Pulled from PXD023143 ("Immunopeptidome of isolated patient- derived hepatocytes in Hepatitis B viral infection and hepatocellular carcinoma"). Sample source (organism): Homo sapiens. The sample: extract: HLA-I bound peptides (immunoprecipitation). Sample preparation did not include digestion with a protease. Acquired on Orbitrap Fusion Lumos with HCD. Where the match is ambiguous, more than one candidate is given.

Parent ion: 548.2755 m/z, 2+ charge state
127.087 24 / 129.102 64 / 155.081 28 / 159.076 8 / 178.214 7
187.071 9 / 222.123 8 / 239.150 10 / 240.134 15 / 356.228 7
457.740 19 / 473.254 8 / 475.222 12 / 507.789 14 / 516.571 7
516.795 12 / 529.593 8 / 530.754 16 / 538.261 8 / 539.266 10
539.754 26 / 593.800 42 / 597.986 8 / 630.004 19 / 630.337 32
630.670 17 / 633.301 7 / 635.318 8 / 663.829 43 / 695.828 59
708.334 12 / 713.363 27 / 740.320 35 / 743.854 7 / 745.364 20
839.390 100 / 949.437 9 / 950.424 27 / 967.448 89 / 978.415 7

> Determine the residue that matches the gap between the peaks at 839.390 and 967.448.
The difference is 128.058, which corresponds to glutamine (Q), residue mass 128.059.

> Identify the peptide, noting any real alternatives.
- KQVSDRAEY (99%)

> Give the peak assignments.
- 839.390: y7
- 967.448: y8
- 740.320: y6
- 950.424: y8-NH3
- 457.740: b8^2
- 240.134: b2-NH3
- 475.222: y8-H2O^2
- 539.266: p-H2O^2
- 239.150: b2-H2O
- 949.437: y8-H2O
- 538.261: y4
- 356.228: b3

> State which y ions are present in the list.
y4, y6, y7 and y8.